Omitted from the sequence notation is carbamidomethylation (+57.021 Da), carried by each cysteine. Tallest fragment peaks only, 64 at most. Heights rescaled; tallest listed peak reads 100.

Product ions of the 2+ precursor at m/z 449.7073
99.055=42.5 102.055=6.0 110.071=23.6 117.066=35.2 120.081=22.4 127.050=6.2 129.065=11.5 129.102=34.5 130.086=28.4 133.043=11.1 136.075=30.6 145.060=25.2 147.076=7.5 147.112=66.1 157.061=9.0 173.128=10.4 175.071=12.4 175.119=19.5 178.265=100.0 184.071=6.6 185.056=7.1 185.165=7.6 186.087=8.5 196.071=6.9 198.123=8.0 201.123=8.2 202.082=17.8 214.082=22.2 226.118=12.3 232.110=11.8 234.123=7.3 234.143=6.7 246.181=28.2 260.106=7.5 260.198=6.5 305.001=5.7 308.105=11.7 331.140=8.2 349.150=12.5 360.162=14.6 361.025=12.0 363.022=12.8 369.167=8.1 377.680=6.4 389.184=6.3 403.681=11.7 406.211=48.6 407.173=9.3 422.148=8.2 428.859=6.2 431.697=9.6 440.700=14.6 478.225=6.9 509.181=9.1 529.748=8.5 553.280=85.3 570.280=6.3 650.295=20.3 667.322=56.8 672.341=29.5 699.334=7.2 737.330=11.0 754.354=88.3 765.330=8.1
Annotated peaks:
147.11 y1
246.18 y2
406.21 y3
553.28 y4
667.32 y5
754.35 y6
377.68 y6++
145.06 b2
129.10 y1-H2O
130.09 y1-NH3
389.18 y3-NH3
650.30 y5-NH3
737.33 y6-NH3
369.17 y6-NH3++
127.05 b2-H2O
214.08 b3-H2O
117.07 a2
440.70 prec-H2O++
147.08 internal SS-CO
157.06 internal SS-H2O
175.07 internal SS
184.07 internal SN-H2O
202.08 internal SN
232.11 internal CV-CO
260.11 internal CV
308.11 internal FC
331.14 internal SNF-H2O
349.15 internal SNF
407.17 internal FCV
422.15 internal NFC
509.18 internal SNFC
120.08 immonium F
133.04 immonium C(cam)
Match: GSSNFCVK (very high)
Mods: only the fixed ones; Monoisotopic mass: 897.4015 Da; Matched intensity: 62%; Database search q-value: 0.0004; Measured neutral mass: 897.400 Da

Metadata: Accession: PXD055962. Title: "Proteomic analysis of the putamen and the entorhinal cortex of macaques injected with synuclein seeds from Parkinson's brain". Experimental condition: organism: Papio (baboon). The peptides come from proteins digested with trypsin. Which instrument and fragmentation? Orbitrap Fusion Lumos and HCD.